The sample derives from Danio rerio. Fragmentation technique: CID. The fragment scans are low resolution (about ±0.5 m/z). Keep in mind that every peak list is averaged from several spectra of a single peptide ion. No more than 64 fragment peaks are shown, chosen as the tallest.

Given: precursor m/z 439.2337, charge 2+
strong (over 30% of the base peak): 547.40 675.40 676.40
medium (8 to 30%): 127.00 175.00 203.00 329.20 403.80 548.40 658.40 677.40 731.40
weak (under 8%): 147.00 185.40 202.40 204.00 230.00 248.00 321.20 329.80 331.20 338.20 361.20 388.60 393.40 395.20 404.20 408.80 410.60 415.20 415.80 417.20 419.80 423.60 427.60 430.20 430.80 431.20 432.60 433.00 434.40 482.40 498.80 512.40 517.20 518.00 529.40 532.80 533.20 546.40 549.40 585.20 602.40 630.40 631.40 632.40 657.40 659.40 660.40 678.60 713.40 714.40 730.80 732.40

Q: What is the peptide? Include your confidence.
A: AMQWITK (prob. 99%)

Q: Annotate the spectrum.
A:
y3+ +ITK 361.20
y4+ +W 547.40
y5+ +Q 675.40
y5++ 338.20
y6++ +M 403.80
b2+ +AM 203.00
b3+ +Q 331.20
b4+ +W 517.20
b5+ +I 630.40
b6+ +T 731.40
y4-H2O+ 529.40
y5-H2O+ 657.40
y5-NH3+ 658.40
y5-H2O++ 329.20
b6-H2O+ 713.40
a2+ 175.00
y4+ isotope 548.40
b5+ isotope 631.40
y5-NH3+ isotope 659.40
y5+ isotope 676.40
b6+ isotope 732.40

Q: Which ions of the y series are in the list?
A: y3, y4, y5 and y6.

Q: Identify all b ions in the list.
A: b2, b3, b4, b5 and b6.